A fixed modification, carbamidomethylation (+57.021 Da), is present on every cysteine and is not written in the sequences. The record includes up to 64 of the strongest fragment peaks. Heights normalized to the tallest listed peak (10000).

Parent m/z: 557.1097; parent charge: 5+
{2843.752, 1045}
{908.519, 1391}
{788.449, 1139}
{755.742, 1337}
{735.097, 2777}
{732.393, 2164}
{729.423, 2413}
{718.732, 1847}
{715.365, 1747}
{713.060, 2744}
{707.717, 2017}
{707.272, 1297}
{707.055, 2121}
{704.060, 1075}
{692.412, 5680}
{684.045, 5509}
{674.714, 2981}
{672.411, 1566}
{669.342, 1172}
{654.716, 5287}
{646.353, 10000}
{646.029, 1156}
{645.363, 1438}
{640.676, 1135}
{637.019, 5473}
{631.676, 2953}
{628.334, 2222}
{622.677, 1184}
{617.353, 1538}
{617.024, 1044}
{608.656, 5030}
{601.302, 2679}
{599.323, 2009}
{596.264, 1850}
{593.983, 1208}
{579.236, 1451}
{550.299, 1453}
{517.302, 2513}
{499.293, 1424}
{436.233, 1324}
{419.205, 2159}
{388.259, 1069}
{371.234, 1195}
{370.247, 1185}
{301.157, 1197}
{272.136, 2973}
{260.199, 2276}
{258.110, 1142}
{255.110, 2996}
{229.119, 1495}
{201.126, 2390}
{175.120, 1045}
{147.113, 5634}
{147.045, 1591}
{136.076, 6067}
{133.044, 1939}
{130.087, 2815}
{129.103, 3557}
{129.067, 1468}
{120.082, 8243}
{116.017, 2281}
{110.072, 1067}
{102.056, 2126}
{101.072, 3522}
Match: DRFCQLLWRPRPPTLLSQEQIK, probability 99%
Matched intensity: 64%; Protein's organism: Homo sapiens; Order taken from the database: D1-R2, W8-T14
Ion assignments:
| m/z | ion |
|---|---|
| 147.113 | y1 |
| 260.199 | y2 |
| 388.259 | y3 |
| 517.302 | y4 |
| 645.363 | y5 |
| 732.393 | y6 |
| 617.024 | y15^3 |
| 654.716 | y16^3 |
| 692.412 | y17^3 |
| 735.097 | y18^3 |
| 788.449 | y19^3 |
| 272.136 | b2 |
| 419.205 | b3 |
| 579.236 | b4 |
| 608.656 | b14^3 |
| 646.353 | b15^3 |
| 684.045 | b16^3 |
| 713.060 | b17^3 |
| 755.742 | b18^3 |
| 129.103 | y1-H2O |
| 130.087 | y1-NH3 |
| 370.247 | y3-H2O |
| 371.234 | y3-NH3 |
| 499.293 | y4-H2O |
| 628.334 | y5-NH3 |
| 715.365 | y6-NH3 |
| 255.110 | b2-NH3 |
| 201.126 | int(LS) |
| 258.110 | int(QE) |
| 101.072 | Q immonium |
| 102.056 | E immonium |
| 120.082 | F immonium |
| 133.044 | C(cam) immonium |
| 617.353 | y15^3 13C |

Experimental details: Organism(s): Homo sapiens. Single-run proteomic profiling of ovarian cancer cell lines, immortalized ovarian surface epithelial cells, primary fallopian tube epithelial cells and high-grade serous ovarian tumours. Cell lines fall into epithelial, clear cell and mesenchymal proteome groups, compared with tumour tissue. Sample conditions: material: cell line; clinical group: cervical cancer; strain: ME180. Protease for the digest: trypsin. Fragmentation was carried out by HCD.